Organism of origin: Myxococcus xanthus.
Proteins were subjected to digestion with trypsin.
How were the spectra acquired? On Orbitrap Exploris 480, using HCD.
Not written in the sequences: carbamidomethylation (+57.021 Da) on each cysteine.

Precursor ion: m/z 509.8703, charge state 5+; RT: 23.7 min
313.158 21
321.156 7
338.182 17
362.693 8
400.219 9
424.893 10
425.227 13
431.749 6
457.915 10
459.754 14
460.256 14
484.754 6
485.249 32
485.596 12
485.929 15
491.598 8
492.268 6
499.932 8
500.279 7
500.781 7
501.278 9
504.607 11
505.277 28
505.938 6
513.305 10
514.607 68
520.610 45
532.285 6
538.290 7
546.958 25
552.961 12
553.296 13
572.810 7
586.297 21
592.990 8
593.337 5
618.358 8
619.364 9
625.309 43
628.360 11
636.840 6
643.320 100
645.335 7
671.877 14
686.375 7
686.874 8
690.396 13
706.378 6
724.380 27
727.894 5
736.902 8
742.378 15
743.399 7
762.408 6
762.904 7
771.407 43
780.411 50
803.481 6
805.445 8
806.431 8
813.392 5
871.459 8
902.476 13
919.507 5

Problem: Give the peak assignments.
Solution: 313.158 is y5-H2O²⁺, 321.156 is y2-NH3, 338.182 is y2, 362.693 is y6-H2O²⁺, 400.219 is b4, 424.893 is b12³⁺, 425.227 is b12³⁺ 13C, 457.915 is b13³⁺, 484.754 is y8-H2O²⁺, 485.249 is y3, 491.598 is b14³⁺, 520.610 is b15³⁺, 552.961 is b16³⁺, 553.296 is b16³⁺ 13C, 572.810 is b11²⁺, 586.297 is y4, 625.309 is y5-H2O, 636.840 is b12²⁺, 643.320 is y5, 686.375 is b13²⁺, 686.874 is b13²⁺ 13C, 724.380 is y6-H2O, 727.894 is b14-H2O²⁺, 736.902 is b14²⁺, 742.378 is y6, 771.407 is b15-H2O²⁺, 780.411 is b15²⁺, 902.476 is b17²⁺

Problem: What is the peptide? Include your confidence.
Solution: {"AAEKPVEKPGHQVTSPFVGTFYR": 0.99}

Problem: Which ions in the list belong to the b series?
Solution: b4, b11, b12, b13, b14, b15, b16 and b17.

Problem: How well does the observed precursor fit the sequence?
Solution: The calculated m/z comes out at 509.8698, for an error of +1.0 ppm.